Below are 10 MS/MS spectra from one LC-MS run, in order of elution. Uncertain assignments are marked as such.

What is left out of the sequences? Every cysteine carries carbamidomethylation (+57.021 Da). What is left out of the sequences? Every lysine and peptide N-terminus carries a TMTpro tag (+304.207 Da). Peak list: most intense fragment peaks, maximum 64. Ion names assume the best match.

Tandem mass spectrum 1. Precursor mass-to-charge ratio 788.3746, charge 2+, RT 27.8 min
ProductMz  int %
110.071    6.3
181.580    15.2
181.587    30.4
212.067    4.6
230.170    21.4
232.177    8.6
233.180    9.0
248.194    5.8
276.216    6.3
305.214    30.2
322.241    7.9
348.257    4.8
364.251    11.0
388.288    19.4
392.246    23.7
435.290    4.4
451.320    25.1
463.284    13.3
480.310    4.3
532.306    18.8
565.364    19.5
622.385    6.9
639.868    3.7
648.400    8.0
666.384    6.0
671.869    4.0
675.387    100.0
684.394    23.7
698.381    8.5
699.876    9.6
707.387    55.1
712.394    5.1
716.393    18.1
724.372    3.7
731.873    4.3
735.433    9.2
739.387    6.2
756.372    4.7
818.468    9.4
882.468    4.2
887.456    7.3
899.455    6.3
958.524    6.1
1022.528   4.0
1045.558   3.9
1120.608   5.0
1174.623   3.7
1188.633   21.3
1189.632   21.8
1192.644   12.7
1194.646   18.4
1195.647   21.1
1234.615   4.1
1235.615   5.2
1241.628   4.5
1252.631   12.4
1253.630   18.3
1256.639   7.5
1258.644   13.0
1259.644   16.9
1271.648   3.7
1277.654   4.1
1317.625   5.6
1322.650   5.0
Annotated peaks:
y1 +K 451.320
y2 +N 565.364
y3 +M[+15.9949] 712.394
b1 +S 392.246
b2 +A 463.284
y3-64 648.400
y4-64 735.433
y5-64 882.468
b3-98 532.306
a1 364.251
a2 435.290
precursor-98(2+) 739.387
precursor-64(2+) 756.372
tag ion 305.214
Top hit: SAS[+79.9663]M[+15.9949]SM[+15.9949]NK (confidence 90%) / SASM[+15.9949]S[+79.9663]M[+15.9949]NK (confidence 10%)
Modifications: phosphorylation on S3, oxidation on M4 and oxidation on M6
Elemental formula: C48[13C]14H109N12[15N]4O24PS2
Share of listed intensity explained: 23%
Protein match: Uncharacterized protein (PF3D7_1308400, C0H5A6)
Organism: Plasmodium falciparum
Order not fixed by the main ion series: S3-S5

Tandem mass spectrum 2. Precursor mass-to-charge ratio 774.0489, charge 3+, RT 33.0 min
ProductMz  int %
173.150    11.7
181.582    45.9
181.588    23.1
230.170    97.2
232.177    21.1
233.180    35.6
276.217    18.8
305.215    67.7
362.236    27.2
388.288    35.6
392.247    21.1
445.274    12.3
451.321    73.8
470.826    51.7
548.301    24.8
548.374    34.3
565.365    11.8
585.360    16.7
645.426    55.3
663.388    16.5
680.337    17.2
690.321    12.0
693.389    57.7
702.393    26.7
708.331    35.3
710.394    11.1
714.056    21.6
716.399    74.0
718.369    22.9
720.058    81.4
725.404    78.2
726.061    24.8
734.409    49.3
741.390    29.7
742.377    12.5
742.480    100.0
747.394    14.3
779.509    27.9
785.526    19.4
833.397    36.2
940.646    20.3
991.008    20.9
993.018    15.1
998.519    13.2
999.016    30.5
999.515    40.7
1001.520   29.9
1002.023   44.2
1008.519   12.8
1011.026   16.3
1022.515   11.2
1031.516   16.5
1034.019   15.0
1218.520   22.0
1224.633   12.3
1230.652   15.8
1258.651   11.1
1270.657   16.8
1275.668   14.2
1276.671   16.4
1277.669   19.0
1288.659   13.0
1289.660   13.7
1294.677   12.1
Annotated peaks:
y1 +K 451.321
y3 +GK 940.646
y3(2+) 470.826
y5(2+) +ND 585.360
b1 +G 362.236
y7-98(2+) 663.388
b2-64 445.274
b5-64 718.369
b6-64 833.397
precursor-98(3+) 741.390
tag ion 305.215
Top hit: GM[+15.9949]ASDDS[+79.9663]SNDGKK (confidence 45%) / GM[+15.9949]ASDDSS[+79.9663]NDGKK (confidence 25%) / GM[+15.9949]AS[+79.9663]DDSSNDGKK (confidence 20%)
Protein match: TOM1-like protein, putative (PF3D7_1307700, Q8IEN8)
Organism: Plasmodium falciparum

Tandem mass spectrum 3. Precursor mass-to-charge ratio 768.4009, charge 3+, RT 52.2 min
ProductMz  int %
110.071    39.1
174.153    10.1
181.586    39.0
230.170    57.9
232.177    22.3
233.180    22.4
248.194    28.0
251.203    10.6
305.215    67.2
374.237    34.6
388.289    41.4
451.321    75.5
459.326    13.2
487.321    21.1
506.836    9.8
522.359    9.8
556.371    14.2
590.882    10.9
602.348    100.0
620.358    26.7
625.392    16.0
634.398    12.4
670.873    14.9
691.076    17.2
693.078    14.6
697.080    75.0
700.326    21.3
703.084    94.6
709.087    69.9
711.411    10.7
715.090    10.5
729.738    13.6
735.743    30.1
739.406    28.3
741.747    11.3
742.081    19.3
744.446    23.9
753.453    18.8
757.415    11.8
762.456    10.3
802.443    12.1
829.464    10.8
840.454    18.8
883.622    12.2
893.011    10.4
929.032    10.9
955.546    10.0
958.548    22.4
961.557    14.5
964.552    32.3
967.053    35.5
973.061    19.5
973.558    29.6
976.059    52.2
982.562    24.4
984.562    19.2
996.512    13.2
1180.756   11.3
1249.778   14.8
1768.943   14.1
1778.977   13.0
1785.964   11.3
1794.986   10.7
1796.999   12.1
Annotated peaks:
y1 +K 451.321
y2 +K 883.622
y3(2+) +E 506.836
y4(2+) +V 556.371
y8(2+) 802.443
b3 +S[+79.9663]LD 700.326
y5-98 1180.756
y5-98(2+) 590.882
y6-98(2+) 634.398
y8-98(2+) 753.453
b2-98 487.321
b3-98 602.348
b4-98 739.406
b5-98 840.454
precursor-98(3+) 735.743
imm. H 110.071
tag ion 305.215
Top hit: S[+79.9663]LDHTSS[+79.9663]VEKK (confidence 95%)
Modifications: phosphorylation on S1 and phosphorylation on S7
Elemental formula: C75[13C]21H164N18[15N]6O35P2
Share of listed intensity explained: 31%
Protein match: WD repeat-containing protein (PF3D7_0606600, C6KSR4)
Organism: Plasmodium falciparum
Order not fixed by the main ion series: S1-D3, H4-S7

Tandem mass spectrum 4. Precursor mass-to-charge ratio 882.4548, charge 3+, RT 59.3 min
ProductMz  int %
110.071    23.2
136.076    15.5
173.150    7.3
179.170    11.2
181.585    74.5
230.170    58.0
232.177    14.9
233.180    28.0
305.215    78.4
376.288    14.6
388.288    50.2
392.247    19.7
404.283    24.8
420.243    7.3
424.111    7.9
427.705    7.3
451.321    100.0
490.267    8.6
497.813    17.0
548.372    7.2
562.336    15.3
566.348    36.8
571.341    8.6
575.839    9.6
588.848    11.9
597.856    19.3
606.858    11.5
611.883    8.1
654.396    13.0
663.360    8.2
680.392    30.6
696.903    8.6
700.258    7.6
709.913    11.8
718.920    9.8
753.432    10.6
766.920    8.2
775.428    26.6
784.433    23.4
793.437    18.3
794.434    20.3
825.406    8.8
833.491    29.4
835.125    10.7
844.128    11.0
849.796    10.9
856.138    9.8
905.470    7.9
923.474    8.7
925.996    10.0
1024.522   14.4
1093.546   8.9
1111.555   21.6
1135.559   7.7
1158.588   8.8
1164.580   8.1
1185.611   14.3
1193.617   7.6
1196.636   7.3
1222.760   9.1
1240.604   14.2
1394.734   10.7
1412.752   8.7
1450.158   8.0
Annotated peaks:
y1 +K 451.321
y2 +D 566.348
y3 +N 680.392
y4 +N 794.434
y5 +E 923.474
y6 +T 1024.522
y7 +S 1111.555
y8 +E 1240.604
b1 +S 392.247
y3-17 663.360
y5-18 905.470
y7-18 1093.546
b4-98(2+) 497.813
b5-98(2+) 562.336
b6-98(2+) 597.856
b7-98(2+) 654.396
b8-98(2+) 718.920
precursor-98(3+) 849.796
tag ion 305.215
Top hit: SKTS[+79.9663]EALESTENNDK (confidence 80%) / SKT[+79.9663]SEALESTENNDK (confidence 15%)
Protein match: U4/U6.U5 small nuclear ribonucleoprotein, putative (PF3D7_0818000, C0H4V5)
Organism: Plasmodium falciparum

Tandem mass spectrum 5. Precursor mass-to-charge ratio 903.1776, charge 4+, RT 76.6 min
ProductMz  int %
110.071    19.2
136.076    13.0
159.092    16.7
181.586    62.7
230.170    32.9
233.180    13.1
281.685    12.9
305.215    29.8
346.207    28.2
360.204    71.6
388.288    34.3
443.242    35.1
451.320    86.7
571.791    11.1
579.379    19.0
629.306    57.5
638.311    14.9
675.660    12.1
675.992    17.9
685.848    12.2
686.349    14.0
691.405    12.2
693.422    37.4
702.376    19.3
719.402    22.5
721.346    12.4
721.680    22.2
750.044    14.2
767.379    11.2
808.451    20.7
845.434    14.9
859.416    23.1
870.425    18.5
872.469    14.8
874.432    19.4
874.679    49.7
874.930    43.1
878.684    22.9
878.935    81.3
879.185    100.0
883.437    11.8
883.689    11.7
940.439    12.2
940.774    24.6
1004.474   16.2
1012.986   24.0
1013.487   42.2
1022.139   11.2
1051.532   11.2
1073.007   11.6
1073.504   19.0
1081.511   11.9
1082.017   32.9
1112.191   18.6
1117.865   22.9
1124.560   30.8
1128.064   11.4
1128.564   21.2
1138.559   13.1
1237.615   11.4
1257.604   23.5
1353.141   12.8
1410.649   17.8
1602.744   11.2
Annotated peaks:
y1 +K 451.320
y2 +Q 579.379
y3 +N 693.422
y4 +D 808.451
y6 +NE 1051.532
y7 +W 1237.615
y15(2+) 1128.064
b3 +REE 719.402
b3(2+) 360.204
b3-17 702.376
b5-98(2+) 443.242
b7-98(2+) 571.791
b8-98 1257.604
b8-98(2+) 629.306
b9-98(2+) 685.848
b10-98(2+) 767.379
b14-98(2+) 1012.986
b15-98(2+) 1081.511
a3 691.405
precursor-98(4+) 878.684
imm. H 110.071
imm. Y 136.076
imm. W 159.092
tag ion 305.215
b9-98(2+) iso1 686.349
precursor-98(4+) iso1 878.935
precursor-98(4+) iso2 879.185
b14-98(2+) iso1 1013.487
y15(2+) iso1 1128.564
Top hit: REEPS[+79.9663]QEDLYGYRDHIWNEDNQK (confidence 99%)
Modifications: phosphorylation on S5
Elemental formula: C141[13C]14H232N39[15N]4O54P
Share of listed intensity explained: 54%
Protein match: Histone-lysine N-methyltransferase SET7 (PF3D7_1115200, Q8IIL1)
Organism: Plasmodium falciparum
Order not fixed by the main ion series: R1-E3, P4-D8, L9-I16, N18-E19

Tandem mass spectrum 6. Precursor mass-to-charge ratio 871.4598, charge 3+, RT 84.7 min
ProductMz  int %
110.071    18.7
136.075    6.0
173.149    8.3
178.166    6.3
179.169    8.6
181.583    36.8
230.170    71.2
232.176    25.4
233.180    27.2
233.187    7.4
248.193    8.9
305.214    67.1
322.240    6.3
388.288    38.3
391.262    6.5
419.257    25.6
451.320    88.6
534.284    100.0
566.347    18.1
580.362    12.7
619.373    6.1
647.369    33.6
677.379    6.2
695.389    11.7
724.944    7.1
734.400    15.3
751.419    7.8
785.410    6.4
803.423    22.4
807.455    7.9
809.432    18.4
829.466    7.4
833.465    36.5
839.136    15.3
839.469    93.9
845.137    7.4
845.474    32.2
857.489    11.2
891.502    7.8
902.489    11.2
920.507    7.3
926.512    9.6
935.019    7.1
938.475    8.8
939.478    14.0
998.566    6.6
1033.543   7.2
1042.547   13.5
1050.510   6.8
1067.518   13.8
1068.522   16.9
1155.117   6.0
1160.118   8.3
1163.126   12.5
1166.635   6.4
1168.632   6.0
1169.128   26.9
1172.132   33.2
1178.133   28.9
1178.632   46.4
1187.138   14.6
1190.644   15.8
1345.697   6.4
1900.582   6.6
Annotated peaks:
y1 +K 451.320
y2 +D 566.347
y3 +E 695.389
y4 +N 809.432
y5 +E 938.475
y6 +E 1067.518
b1 +N 419.257
b2 +D 534.284
b3 +I 647.369
b4 +S 734.400
y3-18 677.379
b5-98 803.423
a1 391.262
a3 619.373
tag ion 305.214
y6 iso1 1068.522
Top hit: NDISS[+79.9663]VLKEENEDK (confidence 98%)
Modifications: phosphorylation on S5
Elemental formula: C90[13C]21H186N21[15N]6O41P
Share of listed intensity explained: 36%
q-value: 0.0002
Protein match: Erythrocyte membrane protein pfemp3 (PF3D7_1133200, Q8II32)
Organism: Plasmodium falciparum
Order not fixed by the main ion series: S5-K8

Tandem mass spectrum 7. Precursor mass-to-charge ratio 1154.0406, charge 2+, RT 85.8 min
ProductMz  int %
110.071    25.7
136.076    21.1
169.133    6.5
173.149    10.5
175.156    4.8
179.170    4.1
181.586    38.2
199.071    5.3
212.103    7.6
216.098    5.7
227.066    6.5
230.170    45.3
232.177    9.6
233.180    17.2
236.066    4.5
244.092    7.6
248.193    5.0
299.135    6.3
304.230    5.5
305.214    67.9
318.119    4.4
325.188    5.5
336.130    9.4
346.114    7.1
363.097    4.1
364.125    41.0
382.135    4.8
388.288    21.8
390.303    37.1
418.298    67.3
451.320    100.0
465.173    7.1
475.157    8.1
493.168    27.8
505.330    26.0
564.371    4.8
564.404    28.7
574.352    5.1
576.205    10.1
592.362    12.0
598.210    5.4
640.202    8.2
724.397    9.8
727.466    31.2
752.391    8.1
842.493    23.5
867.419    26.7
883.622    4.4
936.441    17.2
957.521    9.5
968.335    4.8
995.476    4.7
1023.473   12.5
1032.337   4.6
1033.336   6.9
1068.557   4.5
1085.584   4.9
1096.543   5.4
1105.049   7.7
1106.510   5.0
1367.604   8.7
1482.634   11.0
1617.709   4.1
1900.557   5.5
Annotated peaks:
y1 +K 451.320
y2 +L 564.404
y3 +Y 727.466
y4 +D 842.493
y5 +D 957.521
y6 +Q 1085.584
b1 +L 418.298
b2 +S 505.330
b3 +S 592.362
b4 +C 752.391
b5 +D 867.419
y6-17 1068.557
b3-18 574.352
b6-98 936.441
b7-98 1023.473
b10-98 1367.604
b11-98 1482.634
a1 390.303
a3 564.371
a4 724.397
precursor-98(2+) 1105.049
int. QD-28 216.098
int. QD 244.092
int. SCD 363.097
imm. Y 136.076
tag ion 305.214
Top hit: LSSCDS[+79.9663]STQDDYLK (confidence 70%) / LSSCDSS[+79.9663]TQDDYLK (confidence 20%) / LSSCDSST[+79.9663]QDDYLK (confidence 10%)
Protein match: VPS13 domain-containing protein, putative (PF3D7_1346400, C0H5H6)
Organism: Plasmodium falciparum

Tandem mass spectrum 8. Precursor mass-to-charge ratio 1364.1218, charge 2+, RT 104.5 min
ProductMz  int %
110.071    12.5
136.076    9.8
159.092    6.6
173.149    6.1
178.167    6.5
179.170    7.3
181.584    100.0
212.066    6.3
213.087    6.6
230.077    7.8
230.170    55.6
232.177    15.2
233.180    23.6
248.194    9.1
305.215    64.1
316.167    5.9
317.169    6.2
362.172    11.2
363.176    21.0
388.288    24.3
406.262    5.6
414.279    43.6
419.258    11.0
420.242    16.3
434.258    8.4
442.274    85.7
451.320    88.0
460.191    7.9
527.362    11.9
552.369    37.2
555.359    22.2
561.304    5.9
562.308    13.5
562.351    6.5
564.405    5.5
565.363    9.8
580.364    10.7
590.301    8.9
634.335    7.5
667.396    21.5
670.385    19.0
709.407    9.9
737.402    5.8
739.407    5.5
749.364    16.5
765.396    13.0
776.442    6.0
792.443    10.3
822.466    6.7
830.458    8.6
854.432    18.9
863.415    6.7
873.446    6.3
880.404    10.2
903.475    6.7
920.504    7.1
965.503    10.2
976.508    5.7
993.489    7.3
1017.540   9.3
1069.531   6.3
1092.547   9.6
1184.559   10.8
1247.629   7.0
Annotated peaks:
y1 +K 451.320
y2 +T 552.369
y3 +D 667.396
y4 +Y 830.458
b1 +H 442.274
b2 +I 555.359
b3 +D 670.385
b4-98 739.407
b5-98 854.432
a1 414.279
a2 527.362
imm. H 110.071
imm. Y 136.076
imm. W 159.092
tag ion 305.215
Top hit: HIDS[+79.9663]DVDDAETEWYDTK (confidence 95%)
Modifications: phosphorylation on S4
Elemental formula: C103[13C]14H174N23[15N]4O45P
Share of listed intensity explained: 43%
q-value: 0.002
Protein match: Plasmodium RESA N-terminal domain-containing protein (PF3D7_1476300, Q8IK74)
Organism: Plasmodium falciparum
Order not fixed by the main ion series: S4-W13

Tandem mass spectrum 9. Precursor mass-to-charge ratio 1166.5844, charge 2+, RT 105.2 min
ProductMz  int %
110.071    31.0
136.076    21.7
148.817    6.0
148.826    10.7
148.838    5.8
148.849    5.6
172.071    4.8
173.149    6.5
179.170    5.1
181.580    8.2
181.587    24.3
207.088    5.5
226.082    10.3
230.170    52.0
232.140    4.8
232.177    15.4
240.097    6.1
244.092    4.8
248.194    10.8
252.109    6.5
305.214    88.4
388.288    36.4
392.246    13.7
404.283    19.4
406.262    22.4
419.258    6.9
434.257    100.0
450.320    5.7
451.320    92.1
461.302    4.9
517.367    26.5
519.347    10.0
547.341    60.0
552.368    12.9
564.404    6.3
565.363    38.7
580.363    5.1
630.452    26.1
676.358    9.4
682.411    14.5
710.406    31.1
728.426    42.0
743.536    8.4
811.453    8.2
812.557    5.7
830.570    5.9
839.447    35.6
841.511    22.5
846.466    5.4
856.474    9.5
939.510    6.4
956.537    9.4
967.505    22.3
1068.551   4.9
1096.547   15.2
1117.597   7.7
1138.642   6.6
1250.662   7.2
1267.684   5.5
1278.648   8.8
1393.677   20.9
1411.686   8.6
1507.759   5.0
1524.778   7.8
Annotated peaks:
y1 +K 451.320
y2 +N 565.363
y3 +Y 728.426
y4 +I 841.511
y5 +D 956.537
b1 +E 434.257
b2 +L 547.341
b3 +Y 710.406
b4 +E 839.447
b5 +Q 967.505
b6 +E 1096.547
y5-17 939.510
y7-98 1138.642
y8-98 1267.684
y10-98 1524.778
b8-98 1278.648
b9-98 1393.677
a1 406.262
a2 519.347
a3 682.411
a4 811.453
a6 1068.551
precursor-98(2+) 1117.597
imm. Y 136.076
tag ion 305.214
Top hit: ELYEQES[+79.9663]LDIYNK (confidence 99%)
Modifications: phosphorylation on S7
Elemental formula: C89[13C]14H161N18[15N]4O36P
Share of listed intensity explained: 61%
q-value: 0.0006
Protein match: Formin 2 (PF3D7_1219000, Q8I5L7)
Organism: Plasmodium falciparum
Order not fixed by the main ion series: S7-L8

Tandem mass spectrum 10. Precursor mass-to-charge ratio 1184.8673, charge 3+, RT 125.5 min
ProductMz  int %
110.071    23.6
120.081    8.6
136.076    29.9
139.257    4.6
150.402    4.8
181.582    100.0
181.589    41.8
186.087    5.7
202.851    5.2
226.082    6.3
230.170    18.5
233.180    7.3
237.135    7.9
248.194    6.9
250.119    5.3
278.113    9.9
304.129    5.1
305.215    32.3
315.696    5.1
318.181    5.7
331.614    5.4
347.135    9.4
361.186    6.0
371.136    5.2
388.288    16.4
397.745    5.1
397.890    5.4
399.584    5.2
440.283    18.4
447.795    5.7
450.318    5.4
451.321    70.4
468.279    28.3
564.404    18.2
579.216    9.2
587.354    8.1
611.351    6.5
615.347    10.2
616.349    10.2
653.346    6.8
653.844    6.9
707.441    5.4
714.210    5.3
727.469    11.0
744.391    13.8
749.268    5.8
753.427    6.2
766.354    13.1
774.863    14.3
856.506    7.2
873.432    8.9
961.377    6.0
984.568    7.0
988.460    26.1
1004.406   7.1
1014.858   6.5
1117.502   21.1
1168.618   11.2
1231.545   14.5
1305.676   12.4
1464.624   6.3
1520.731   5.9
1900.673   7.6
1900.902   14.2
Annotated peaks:
y1 +K 451.321
y2 +I 564.404
y3 +Y 727.469
y4 +E 856.506
y5 +Q 984.568
b1 +Y 468.279
b2 +F 615.347
b3 +E 744.391
b4 +E 873.432
b5 +D 988.460
b6 +E 1117.502
b7 +N 1231.545
y7-98 1168.618
y8-98 1305.676
y8-98(2+) 653.346
a1 440.283
a2 587.354
int. VH 237.135
int. NY-28 250.119
int. NY 278.113
imm. H 110.071
imm. F 120.081
imm. Y 136.076
tag ion 305.215
y8-98(2+) iso1 653.844
Top hit: YFEEDENYS[+79.9663]LVNYVHS[+79.9663]DQEYIK (confidence 50%) / YFEEDENYSLVNY[+79.9663]VHS[+79.9663]DQEYIK (confidence 30%) / YFEEDENY[+79.9663]SLVNYVHS[+79.9663]DQEYIK (confidence 20%)
Protein match: ES2 protein, putative (PF3D7_1110900, Q8IIQ3)
Organism: Plasmodium falciparum

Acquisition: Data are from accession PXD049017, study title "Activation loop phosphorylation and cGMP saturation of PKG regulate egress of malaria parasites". The sample analysed here came from Plasmodium falciparum 3D7. Sample conditions: strain: 3D7; material: schizonts; treatment: compound 2 for 2 h then washout for 15 min; extract: phosphopeptides (SMOAC TiO2 and Fe-NTA), high pH reversed-phase fraction; tmt mix: PKG-GFP control, pkg T695A and pkg T695E lines (rapamycin treated), 3 biological x 2 technical replicates; fraction: 4. The protease used was trypsin. Recorded with HCD fragmentation (instrument: Orbitrap Eclipse).